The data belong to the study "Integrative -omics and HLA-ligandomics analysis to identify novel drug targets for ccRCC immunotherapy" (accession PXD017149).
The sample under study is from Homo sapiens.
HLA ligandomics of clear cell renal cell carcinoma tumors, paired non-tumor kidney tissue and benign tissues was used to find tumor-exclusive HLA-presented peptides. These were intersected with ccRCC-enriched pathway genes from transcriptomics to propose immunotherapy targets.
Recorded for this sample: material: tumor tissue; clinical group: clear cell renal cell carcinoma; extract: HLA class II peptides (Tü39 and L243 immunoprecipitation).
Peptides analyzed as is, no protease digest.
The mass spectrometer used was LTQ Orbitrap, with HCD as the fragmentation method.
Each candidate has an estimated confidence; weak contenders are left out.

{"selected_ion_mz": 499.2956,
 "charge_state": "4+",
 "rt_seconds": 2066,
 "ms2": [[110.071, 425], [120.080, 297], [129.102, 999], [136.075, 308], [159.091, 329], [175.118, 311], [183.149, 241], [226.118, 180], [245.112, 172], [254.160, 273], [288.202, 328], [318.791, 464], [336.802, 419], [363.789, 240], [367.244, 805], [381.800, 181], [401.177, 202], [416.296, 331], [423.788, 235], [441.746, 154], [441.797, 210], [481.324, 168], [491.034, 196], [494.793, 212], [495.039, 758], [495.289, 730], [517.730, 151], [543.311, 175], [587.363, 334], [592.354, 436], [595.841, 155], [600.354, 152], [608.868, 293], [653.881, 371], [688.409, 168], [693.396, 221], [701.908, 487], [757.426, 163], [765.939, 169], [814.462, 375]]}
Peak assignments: imm(W) at 159.091, y1 at 175.118, internal PQ at 226.118, b2 at 254.160, y2 at 288.202, b3 at 367.244, y3 at 416.296, parent-18^4 at 494.793, parent-17^4 at 495.039, parent-17^4+i at 495.289, y13^3 at 543.311, y5 at 587.363, b5 at 592.354, y10-17^2 at 600.354, y10^2 at 608.868, b10^2 at 653.881, y6 at 688.409, y11-17^2 at 693.396, y11^2 at 701.908, y12-17^2 at 757.426, y12^2 at 765.939, y13^2 at 814.462
Proposed sequence: RPIPQWIRMKTGNKIR
Posterior probability: 0.99
Modifications: none
Formula: C89H152N30O20S
Theoretical neutral mass: 1993.1520 Da
Precursor error: +0.7 ppm
Matched intensity: 59%
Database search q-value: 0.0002
Measured neutral mass: 1993.153 Da
Order not shown by the fragments: R1-P2, I7-K10, G12-N13